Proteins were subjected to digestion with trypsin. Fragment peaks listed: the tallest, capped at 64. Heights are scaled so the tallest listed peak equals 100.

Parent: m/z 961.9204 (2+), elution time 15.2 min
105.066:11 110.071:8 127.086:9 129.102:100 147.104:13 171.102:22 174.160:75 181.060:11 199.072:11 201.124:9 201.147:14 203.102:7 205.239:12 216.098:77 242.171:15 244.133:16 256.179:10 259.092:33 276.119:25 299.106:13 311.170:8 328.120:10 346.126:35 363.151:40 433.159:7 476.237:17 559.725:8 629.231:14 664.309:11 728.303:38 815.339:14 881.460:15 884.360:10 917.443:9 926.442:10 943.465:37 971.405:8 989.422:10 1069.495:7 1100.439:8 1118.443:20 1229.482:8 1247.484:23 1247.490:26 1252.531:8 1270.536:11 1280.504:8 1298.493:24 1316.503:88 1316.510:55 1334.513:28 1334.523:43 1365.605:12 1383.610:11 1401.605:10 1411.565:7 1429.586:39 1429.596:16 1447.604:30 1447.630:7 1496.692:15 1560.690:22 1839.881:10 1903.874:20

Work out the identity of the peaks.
[(110.071, "Imm-H"), (199.072, "b_2-NH3"), (201.124, "int SI"), (216.098, "b_2"), (259.092, "y_2-NH3"), (276.119, "y_2"), (346.126, "y_3-NH3"), (363.151, "y_3"), (433.159, "int SSEE"), (476.237, "y_4"), (559.725, "b_10^2"), (629.231, "b_5"), (664.309, "b_6-CH4SO"), (728.303, "b_6"), (815.339, "b_7"), (884.360, "b_8-H2O"), (1100.439, "b_10-H2O"), (1118.443, "b_10"), (1229.482, "b_11-H2O"), (1247.484, "b_11"), (1316.503, "b_12-H2O"), (1334.513, "b_12"), (1383.610, "b_13-CH4SO"), (1429.586, "b_13-H2O"), (1447.604, "b_13"), (1496.692, "b_14-CH4SO"), (1560.690, "b_14")]

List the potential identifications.
1) NTM(ox)EHVSSSEESIISQE (95%)

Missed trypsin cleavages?
Zero missed sites.

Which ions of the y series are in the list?
y2, y3 and y4.

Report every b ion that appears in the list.
b2, b5, b6, b7, b10, b11, b12, b13 and b14.